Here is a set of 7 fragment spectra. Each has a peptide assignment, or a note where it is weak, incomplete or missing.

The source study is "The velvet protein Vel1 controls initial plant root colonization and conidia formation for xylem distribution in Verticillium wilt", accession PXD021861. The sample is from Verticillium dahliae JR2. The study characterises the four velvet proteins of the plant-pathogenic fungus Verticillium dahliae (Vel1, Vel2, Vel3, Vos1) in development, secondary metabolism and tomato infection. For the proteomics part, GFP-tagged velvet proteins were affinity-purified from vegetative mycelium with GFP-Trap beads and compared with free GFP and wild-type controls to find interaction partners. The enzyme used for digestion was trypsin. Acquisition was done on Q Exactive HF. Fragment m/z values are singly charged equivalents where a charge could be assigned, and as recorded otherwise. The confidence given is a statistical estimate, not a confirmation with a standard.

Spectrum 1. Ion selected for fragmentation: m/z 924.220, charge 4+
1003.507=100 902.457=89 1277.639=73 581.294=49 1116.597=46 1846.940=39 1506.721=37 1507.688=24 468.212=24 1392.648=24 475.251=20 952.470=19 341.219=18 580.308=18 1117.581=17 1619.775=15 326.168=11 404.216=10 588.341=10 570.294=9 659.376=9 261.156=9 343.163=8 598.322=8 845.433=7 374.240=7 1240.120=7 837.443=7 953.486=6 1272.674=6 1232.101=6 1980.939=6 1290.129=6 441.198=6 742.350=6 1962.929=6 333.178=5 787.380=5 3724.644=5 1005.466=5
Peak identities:
ion	m/z
y(3)	333.178
y(4)	404.216
y(5)	475.251
y(6)	588.341
y(7)	659.376
y(9)	845.433
y(10)	902.457
y(11)	1003.507
y(12)	1116.597
y(14)	1272.674
b(5)	598.322
b(23)(2+)	1240.120
b(4)-17	468.212
b(5)-18	580.308
b(5)-17	581.294
Call: QLENLPTQN(+0.98)GDKPVKDAIIADC(+57.02)GVLTGDAALAADAK
How sure: fairly high, 85%

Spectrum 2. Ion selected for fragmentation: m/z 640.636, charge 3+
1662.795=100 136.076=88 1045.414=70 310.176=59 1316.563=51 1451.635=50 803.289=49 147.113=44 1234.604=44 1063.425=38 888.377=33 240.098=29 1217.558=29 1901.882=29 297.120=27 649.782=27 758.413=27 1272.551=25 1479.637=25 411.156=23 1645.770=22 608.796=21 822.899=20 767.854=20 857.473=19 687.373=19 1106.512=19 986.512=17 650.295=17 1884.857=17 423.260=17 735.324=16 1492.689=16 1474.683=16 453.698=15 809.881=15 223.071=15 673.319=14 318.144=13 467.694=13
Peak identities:
ion	m/z
y(1)	147.113
y(2)	310.176
y(3)	423.260
y(5)	687.373
y(6)	758.413
y(7)	857.473
y(8)	986.512
y(12)	1492.689
y(14)	1662.795
b(9)	1063.425
y(12)-18	1474.683
y(14)-17	1645.770
y(14)-18(2+)	822.899
b(2)-18	240.098
b(3)-18	297.120
b(7)-18	803.289
b(9)-18	1045.414
b(12)-18	1316.563
b(13)-18	1479.637
Y immonium	136.076
Call: EQGLEEPIEVATYLYK with a calcium ion in place of two protons (+37.947 Da) (unlocalised)
How sure: fairly high, 90%

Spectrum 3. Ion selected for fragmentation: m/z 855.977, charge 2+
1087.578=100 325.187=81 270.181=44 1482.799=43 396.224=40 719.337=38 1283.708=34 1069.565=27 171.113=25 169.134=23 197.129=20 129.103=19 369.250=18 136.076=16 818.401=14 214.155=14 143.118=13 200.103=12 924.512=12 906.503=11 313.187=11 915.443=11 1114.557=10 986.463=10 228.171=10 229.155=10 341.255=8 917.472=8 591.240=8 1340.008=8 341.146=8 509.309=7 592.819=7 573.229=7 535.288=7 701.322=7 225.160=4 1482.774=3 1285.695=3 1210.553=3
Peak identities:
ion	m/z
y(2)	229.155
b(2)	171.113
b(3)	270.181
b(4)	369.250
b(9)	924.512
b(10)	1087.578
b(11)(2+)	592.819
b(12)	1283.708
b(14)	1482.799
b(9)-18	906.503
b(10)-18	1069.565
b(10)-18(2+)	535.288
a(2)	143.118
a(4)	341.255
int. PV-28	169.134
int. PV	197.129
int. QA	200.103
int. VK	228.171
int. QAL	313.187
int. PVQ	325.187
int. PN(+0.98)Q	341.146
int. PVQA	396.224
int. PVQAL	509.309
int. PN(+0.98)QSY	591.240
Y immonium	136.076
Call: AVVVKPN(+0.98)QSYPVQALP
How sure: medium, 75%
Not ruled out: AVVVKPNQ(+0.98)SYPVQALP [very low, 20%]

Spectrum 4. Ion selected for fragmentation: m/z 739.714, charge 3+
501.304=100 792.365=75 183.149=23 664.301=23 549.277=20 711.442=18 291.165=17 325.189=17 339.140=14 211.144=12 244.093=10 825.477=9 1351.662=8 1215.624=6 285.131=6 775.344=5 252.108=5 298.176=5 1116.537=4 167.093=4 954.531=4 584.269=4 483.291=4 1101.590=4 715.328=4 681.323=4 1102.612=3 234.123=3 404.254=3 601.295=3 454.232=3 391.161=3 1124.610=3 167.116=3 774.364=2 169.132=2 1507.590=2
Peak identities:
ion	m/z
y(3)	291.165
y(4)	404.254
y(5)	501.304
y(7)	711.442
y(8)	825.477
y(9)	954.531
y(10)	1101.590
y(11)	1215.624
b(2)	252.108
b(3)	339.140
b(5)	549.277
b(6)	664.301
b(7)	792.365
b(10)	1116.537
y(5)-18	483.291
b(7)-18	774.364
b(7)-17	775.344
a(1)	167.093
int. PL-28	183.149
int. PL	211.144
int. DQ	244.093
int. SPL	298.176
int. NFE	391.161
int. PLNFE	601.295
Call: (+57.02)-HGSPLDQPLNFENPIPLSGK
How sure: low, 60%
Not ruled out: H(+57.02)GSPLDQPLNFENPIPLSGK [very low, 15%]

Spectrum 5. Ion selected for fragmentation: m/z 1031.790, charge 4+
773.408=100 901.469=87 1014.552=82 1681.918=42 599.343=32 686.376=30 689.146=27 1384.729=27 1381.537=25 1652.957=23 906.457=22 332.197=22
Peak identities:
ion	m/z
y(5)	599.343
y(6)	686.376
y(7)	773.408
y(8)	901.469
y(9)	1014.552
y(13)	1384.729
y(16)	1681.918
b(3)	332.197
Call: FLAPEIFFNPEIYSSDFLTPLPTVVDGVIQSSPIDVR via the M+1 peak
How sure: low, 55%

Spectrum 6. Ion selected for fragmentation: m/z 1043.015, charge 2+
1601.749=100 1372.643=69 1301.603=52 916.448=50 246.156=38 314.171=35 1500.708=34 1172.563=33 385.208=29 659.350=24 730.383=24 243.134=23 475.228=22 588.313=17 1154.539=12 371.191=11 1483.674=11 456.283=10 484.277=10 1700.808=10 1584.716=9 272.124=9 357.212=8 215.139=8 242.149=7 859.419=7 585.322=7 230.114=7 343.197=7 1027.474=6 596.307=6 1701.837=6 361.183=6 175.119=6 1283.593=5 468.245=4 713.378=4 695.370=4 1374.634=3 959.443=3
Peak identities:
ion	m/z
y(1)	175.119
y(2)	246.156
y(3)	361.183
y(4)	475.228
y(5)	588.313
y(6)	659.350
y(7)	730.383
y(8)	859.419
y(9)	916.448
y(11)	1172.563
y(12)	1301.603
y(13)	1372.643
y(14)	1500.708
y(15)	1601.749
y(16)	1700.808
b(2)	243.134
b(3)	314.171
b(4)	385.208
b(5)	484.277
b(6)	585.322
b(7)	713.378
y(10)-17	1027.474
y(12)-18	1283.593
y(14)-17	1483.674
y(15)-17	1584.716
b(7)-18	695.370
a(2)	215.139
a(4)	357.212
a(5)	456.283
int. TQ	230.114
int. AAV	242.149
int. EAA	272.124
int. AAVT	343.197
int. EAAV	371.191
Call: LEAAVTQAEQQGEAALNDAR
How sure: medium, 75%

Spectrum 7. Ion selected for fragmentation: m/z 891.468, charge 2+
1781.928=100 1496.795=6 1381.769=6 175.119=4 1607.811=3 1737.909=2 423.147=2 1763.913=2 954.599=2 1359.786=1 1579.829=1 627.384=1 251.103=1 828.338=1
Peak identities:
ion	m/z
y(1)	175.119
y(5)	627.384
y(8)	954.599
y(11)	1359.786
y(12)	1496.795
b(4)	423.147
b(7)	828.338
b(14)	1607.811
a(14)	1579.829
precursor	1781.928
Call: AVDDYIETLIPLLER plus a sodium ion in place of a proton (+21.982 Da), site not determined
How sure: low, 40%